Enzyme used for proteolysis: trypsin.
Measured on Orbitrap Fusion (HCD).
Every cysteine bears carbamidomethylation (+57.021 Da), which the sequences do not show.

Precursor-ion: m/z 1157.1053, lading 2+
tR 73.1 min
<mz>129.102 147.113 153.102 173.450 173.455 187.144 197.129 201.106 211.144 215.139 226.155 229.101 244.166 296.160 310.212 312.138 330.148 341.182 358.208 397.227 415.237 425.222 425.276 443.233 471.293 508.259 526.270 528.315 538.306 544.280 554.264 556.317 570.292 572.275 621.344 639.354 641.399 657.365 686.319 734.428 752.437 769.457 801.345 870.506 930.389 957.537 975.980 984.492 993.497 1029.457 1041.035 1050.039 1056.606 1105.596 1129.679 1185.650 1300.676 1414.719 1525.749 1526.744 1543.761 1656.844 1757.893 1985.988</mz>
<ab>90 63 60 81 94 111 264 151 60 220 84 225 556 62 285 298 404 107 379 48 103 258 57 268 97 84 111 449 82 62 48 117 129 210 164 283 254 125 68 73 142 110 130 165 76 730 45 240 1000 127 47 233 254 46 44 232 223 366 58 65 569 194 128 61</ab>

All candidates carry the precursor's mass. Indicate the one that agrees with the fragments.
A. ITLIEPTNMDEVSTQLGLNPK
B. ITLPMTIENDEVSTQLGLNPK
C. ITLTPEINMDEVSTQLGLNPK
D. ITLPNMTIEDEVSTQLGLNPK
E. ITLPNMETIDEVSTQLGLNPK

B; ITLPMTIENDEVSTQLGLNPK. Compare the matched b and y ions: 16 for A, 23 for B, 16 for C, 17 for D and 17 for E.

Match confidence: 0.99
Peak assignments: 129.102 y1-H2O, 147.113 y1, 187.144 a2, 197.129 b2-H2O, 201.106 int(PM-CO), 211.144 int(LP), 215.139 b2, 226.155 y2-H2O, 229.101 int(PM), 244.166 y2, 310.212 b3-H2O, 312.138 int(PMT-H2O), 330.148 int(PMT), 341.182 y3-NH3, 358.208 y3, 425.276 b4, 443.233 int(TLPM), 471.293 y4, 528.315 y5, 538.306 b5-H2O, 556.317 b5, 572.275 int(PMTIE), 639.354 b6-H2O, 641.399 y6, 657.365 b6, 686.319 int(PMTIEN), 752.437 b7-H2O, 769.457 y7, 870.506 y8, 957.537 y9, 984.492 y18-H2O 2+, 993.497 y18 2+, 1041.035 y19-H2O 2+, 1050.039 y19 2+, 1056.606 y10, 1185.650 y11, 1300.676 y12, 1414.719 y13, 1525.749 y14-H2O, 1526.744 b14-H2O, 1543.761 y14, 1656.844 y15, 1757.893 y16, 1985.988 y18